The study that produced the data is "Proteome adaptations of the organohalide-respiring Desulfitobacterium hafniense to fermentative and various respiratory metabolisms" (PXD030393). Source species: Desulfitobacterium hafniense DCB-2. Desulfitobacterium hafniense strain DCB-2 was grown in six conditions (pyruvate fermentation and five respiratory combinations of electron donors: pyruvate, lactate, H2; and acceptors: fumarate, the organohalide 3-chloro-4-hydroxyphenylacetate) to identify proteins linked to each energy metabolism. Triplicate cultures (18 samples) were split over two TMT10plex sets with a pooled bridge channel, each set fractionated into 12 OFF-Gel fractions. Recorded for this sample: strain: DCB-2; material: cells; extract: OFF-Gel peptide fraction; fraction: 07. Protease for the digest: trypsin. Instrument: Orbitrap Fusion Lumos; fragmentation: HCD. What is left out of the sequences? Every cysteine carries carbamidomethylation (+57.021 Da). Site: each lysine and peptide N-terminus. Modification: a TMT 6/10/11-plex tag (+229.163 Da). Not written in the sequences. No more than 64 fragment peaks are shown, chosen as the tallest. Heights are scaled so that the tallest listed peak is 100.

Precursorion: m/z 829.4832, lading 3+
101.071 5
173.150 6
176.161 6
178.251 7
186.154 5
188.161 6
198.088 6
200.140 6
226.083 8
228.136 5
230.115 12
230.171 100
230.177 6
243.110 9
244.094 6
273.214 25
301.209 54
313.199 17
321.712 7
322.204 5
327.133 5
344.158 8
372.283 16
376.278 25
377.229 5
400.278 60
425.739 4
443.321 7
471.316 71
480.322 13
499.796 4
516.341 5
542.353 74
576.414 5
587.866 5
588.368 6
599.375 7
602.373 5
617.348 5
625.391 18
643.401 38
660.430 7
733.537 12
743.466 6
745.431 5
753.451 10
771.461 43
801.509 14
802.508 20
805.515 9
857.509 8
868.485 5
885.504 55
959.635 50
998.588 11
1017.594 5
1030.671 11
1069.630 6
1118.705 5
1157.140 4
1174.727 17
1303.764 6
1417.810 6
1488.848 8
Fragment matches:
  376.278 y1
  733.537 y2
  959.635 y4
  480.322 y4++
  1030.671 y5
  1174.727 y7
  587.866 y7++
  1303.764 y8
  1417.810 y9
  1488.848 y10
  301.209 b1
  400.278 b2
  471.316 b3
  542.353 b4
  643.401 b5
  771.461 b6
  885.504 b7
  998.588 b8
  1069.630 b9
  625.391 b5-H2O
  753.451 b6-H2O
  868.485 b7-NH3
  273.214 a1
  372.283 a2
  443.321 a3
  743.466 a6
  857.509 a7
  200.140 int(NI-CO)
  226.083 int(NE-H2O)
  228.136 int(NI)
  230.115 int(TQ)
  243.110 int(QN)
  244.094 int(NE)
  344.158 int(TQN)
  101.071 immonium Q
  230.171 intact tag
  588.368 y7++ M+1
Matches: {"AVAATQNIANEGSAPEKK": "99%"}
Backbone bonds with an ion: 15 of 17
Taxon: Desulfitobacterium hafniense